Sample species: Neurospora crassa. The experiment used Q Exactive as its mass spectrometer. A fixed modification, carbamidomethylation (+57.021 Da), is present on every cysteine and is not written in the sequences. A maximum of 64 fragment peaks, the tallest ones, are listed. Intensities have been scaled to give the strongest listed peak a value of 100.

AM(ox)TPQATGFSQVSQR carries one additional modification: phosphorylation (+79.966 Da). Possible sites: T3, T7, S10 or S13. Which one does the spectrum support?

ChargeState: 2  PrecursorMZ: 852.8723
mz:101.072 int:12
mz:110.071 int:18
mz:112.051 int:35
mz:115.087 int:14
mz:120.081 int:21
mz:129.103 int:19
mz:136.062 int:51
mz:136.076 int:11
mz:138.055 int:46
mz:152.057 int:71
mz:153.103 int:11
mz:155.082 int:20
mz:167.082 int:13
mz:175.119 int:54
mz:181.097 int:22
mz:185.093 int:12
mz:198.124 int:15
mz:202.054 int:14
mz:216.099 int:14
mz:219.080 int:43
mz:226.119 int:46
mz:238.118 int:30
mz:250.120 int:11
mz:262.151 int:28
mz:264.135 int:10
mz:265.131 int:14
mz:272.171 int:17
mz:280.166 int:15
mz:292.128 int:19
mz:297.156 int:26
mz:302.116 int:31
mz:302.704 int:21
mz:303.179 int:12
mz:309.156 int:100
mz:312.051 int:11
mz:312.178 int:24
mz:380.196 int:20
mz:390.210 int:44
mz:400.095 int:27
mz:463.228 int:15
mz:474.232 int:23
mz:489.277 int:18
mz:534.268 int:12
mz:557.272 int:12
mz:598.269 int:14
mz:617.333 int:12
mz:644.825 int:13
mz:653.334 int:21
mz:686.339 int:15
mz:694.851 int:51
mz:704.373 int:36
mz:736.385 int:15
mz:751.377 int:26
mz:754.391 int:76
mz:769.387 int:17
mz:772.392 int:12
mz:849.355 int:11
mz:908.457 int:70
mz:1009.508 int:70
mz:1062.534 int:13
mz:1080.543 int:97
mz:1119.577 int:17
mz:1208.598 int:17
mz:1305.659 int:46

Compatible with y9 at 1009.508, y10 at 1080.543 and y12 at 1305.659: T3. Not compatible: T7. Evidence: y8 at 908.457, y9 at 1009.508 and y10 at 1080.543. Fits T3. Does not fit S10. y8 at 908.457, y9 at 1009.508 and y10 at 1080.543: consistent with T3, not with S13. Modification site T3, peptide AM(ox)T(ph)PQATGFSQVSQR.

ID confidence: 99%
Ion assignments:
1080.543: y10
1009.508: y9
908.457: y8
175.119: y1
694.851: y13-H3PO4(2+)
226.119: internal PQ
1305.659: y12
390.210: y3
219.080: b2
704.373: y6
302.116: b3-H3PO4
400.095: b3
297.156: internal PQA
120.081: imm. F
653.334: y12(2+)
155.082: b2-CH4SO
292.128: internal GFS
489.277: y4
1208.598: y11
198.124: internal PQ-CO
216.099: internal SQ
598.269: b6-H3PO4
1062.534: y10-H2O
644.825: y12-NH3(2+)
101.072: imm. Q
303.179: y2
617.333: y5